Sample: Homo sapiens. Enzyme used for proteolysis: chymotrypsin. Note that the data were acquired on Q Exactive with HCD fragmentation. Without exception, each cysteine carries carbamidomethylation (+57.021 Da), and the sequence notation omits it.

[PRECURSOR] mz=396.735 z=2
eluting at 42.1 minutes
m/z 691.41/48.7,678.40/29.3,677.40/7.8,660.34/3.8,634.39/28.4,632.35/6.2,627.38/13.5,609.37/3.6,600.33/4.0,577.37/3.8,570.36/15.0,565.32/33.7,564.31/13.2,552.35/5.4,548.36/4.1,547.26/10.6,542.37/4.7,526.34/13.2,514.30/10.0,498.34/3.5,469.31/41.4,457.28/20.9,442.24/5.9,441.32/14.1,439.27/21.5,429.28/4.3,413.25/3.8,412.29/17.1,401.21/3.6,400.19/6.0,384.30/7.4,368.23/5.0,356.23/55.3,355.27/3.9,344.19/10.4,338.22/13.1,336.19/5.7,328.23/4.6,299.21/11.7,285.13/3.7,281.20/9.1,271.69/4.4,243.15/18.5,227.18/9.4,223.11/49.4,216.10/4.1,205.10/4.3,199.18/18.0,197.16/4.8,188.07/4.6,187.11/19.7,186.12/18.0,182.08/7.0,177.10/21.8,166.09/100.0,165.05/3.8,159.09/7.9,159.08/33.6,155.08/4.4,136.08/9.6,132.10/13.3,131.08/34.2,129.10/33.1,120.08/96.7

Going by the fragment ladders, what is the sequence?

The precursor appears at m/z 396.735 with charge 2+; its neutral mass is 791.455 Da.

With water plus a proton (19.018) as the starting point, the y ladder from the C-terminus reads:
y1 166.09: +147.07 = F
y2 223.11: +57.02 = G
y3 336.19: +113.08 = L/I
y5 577.37: +241.18 = a mass that would fit K + L/I
y6 634.39: +57.02 = G
y7 691.41: +57.02 = G
Beyond the last y ion, up to the whole peptide (MH+): 101.05 = T

b series, read from the N-terminus, beginning at a proton (1.007):
b2 159.08: +158.07 = a mass that would fit A + S, or G + T
b3 216.10: +57.02 = G
b4 344.19: +128.09 = K
b5 457.28: +113.09 = L/I
b6 570.36: +113.08 = L/I
b7 627.38: +57.02 = G
Interval from the last b ion to the full peptide (MH+ less H2O): 147.07 = F

Peptide match TGGKILGF; calc. mass 791.454 Da. Caveat: nothing in these steps tells L from I.

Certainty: 98%
Matched peaks:
F immonium	120.08
a2	131.08
b2	159.08
y1	166.09
internal-GK	186.12
internal-IL-CO	199.18
y2-H2O	205.10
b3	216.10
y2	223.11
internal-IL	227.18
internal-GGK	243.15
internal-GKI	299.21
y3	336.19
b4	344.19
internal-KIL	355.27
internal-GGKI	356.23
internal-GKIL	412.29
a5	429.28
b5-H2O	439.27
b5	457.28
a6	542.37
b6-H2O	552.35
b6	570.36
y5	577.37
b7-H2O	609.37
b7	627.38
y6	634.39
y7	691.41